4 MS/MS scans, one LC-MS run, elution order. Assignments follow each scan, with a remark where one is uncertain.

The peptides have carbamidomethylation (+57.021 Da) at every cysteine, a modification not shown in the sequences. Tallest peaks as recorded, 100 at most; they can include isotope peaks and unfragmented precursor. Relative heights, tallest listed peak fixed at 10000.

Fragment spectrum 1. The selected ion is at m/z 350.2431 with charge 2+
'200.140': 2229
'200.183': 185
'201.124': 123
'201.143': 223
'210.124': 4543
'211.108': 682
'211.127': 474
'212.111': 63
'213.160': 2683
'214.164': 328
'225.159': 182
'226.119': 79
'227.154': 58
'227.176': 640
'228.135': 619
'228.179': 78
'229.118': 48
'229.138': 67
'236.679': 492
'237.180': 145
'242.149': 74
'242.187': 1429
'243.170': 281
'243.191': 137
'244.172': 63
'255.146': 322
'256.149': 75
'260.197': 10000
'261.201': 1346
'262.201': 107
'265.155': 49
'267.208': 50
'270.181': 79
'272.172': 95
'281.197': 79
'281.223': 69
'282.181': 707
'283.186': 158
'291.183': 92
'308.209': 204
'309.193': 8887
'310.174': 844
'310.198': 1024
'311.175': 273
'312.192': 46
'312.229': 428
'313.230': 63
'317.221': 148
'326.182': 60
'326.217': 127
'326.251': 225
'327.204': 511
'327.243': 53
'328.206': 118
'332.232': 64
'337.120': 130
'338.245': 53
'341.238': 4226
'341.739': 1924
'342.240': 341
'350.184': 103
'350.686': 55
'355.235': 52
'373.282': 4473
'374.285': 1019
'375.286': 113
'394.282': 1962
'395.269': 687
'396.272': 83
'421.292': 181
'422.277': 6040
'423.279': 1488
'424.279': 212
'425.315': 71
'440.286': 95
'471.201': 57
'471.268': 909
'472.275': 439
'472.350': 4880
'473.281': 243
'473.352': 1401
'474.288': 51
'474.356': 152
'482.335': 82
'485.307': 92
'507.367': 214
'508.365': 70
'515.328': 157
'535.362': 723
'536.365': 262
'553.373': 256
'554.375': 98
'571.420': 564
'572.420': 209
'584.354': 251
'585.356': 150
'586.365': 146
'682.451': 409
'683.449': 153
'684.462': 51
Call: VLGLGLK
Probability: 0.25
Assigned peaks: 213.16 [b2], 214.16 [b2 13C], 228.14 [GLG internal], 229.14 [GLG internal 13C], 242.19 [a3], 243.17 [y2-NH3], 243.19 [a3 13C], 244.17 [y2-NH3 13C], 260.20 [y2], 261.20 [y2 13C], 262.20 [y2 13C2], 270.18 [b3], 317.22 [y3], 341.24 [parent-H2O^2], 341.74 [parent-H2O^2 13C], 342.24 [parent-H2O^2 13C2], 422.28 [b5-H2O], 423.28 [b5-H2O 13C], 424.28 [b5-H2O 13C2], 440.29 [b5], 535.36 [b6-H2O], 536.37 [b6-H2O 13C], 553.37 [b6], 554.38 [b6 13C]

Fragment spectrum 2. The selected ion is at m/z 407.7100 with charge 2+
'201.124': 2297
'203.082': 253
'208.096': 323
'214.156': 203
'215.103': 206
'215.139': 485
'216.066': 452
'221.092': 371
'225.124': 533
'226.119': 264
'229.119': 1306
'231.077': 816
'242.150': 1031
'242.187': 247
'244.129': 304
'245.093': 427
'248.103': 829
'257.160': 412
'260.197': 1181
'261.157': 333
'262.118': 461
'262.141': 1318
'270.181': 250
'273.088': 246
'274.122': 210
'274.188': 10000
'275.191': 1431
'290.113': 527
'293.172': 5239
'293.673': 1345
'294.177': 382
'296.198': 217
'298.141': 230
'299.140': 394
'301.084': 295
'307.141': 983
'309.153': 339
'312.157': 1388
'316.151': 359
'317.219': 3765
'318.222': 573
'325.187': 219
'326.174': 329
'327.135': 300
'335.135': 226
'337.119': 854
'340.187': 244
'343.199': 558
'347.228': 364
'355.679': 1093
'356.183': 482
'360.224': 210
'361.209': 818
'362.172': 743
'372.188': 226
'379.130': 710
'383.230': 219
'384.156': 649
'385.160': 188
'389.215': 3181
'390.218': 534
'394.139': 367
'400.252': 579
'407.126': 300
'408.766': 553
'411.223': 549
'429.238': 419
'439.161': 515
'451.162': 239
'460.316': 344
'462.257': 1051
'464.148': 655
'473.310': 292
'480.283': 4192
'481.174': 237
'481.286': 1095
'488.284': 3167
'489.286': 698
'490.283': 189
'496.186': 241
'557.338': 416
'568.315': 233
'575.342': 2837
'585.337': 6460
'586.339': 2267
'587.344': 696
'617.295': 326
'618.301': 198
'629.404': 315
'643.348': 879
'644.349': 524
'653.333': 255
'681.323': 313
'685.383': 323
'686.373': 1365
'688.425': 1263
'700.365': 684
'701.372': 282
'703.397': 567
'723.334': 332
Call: no reliable match
Several fragments fit a peptide of similar m/z: LDPVDVR, charge 2, m/z 407.23; its peaks: 229.12 [b2], 274.19 [y2], 326.17 [b3], 389.22 [y3], 488.28 [y4], 585.34 [y5], 700.37 [y6]

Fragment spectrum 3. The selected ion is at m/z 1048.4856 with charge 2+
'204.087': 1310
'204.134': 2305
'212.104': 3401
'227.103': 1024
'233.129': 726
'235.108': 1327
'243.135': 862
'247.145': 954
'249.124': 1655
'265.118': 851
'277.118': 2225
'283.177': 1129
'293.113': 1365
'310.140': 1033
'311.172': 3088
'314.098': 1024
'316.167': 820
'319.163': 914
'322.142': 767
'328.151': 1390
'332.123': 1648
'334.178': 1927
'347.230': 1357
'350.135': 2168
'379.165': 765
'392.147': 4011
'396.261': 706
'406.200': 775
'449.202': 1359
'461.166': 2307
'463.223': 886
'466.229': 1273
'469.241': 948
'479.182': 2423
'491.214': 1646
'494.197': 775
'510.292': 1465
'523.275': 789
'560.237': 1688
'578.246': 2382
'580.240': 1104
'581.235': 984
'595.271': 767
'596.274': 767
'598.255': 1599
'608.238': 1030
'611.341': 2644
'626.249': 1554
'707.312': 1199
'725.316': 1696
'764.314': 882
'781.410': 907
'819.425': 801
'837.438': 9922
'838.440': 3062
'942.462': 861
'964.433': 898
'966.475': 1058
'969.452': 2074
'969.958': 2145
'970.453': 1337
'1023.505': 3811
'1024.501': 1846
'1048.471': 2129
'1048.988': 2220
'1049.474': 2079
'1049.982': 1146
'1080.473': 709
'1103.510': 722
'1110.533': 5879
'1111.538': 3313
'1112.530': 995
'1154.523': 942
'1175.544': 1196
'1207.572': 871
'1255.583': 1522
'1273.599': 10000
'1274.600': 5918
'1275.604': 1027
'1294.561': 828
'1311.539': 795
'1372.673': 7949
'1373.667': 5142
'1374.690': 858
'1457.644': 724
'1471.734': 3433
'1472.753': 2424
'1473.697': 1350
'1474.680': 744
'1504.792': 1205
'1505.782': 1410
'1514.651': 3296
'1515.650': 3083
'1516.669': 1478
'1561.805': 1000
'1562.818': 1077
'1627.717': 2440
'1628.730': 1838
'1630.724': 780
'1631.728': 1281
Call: not identified

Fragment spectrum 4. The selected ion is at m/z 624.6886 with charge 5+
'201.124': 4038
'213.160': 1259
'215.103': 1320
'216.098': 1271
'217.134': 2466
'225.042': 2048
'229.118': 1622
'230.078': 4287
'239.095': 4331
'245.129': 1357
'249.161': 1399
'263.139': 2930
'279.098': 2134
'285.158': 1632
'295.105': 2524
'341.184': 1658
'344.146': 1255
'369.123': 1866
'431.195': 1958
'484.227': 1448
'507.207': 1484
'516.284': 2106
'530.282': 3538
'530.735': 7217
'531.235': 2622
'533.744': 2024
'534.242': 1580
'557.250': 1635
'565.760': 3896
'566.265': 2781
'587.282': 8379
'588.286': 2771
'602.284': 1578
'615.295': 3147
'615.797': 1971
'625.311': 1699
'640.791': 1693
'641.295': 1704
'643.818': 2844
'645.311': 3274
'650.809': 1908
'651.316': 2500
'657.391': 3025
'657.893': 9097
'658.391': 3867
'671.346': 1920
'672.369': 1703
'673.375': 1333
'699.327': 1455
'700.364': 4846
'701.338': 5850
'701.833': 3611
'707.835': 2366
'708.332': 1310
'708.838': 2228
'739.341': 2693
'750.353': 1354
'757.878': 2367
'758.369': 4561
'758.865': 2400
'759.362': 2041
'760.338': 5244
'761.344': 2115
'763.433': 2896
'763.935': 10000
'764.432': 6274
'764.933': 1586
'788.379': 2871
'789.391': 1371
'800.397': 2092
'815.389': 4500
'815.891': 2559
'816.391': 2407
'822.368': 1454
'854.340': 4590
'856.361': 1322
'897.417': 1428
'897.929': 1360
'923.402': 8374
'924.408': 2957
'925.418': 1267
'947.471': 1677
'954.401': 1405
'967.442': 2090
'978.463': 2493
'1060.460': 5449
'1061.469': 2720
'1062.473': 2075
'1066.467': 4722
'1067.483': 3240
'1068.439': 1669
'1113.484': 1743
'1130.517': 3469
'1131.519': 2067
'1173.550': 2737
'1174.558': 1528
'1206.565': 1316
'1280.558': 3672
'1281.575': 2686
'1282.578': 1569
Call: unknown

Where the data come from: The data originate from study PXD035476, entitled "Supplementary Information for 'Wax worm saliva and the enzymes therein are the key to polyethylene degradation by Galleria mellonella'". The sample derives from Galleria mellonella. Digested with trypsin. The instrument used was Q Exactive HF.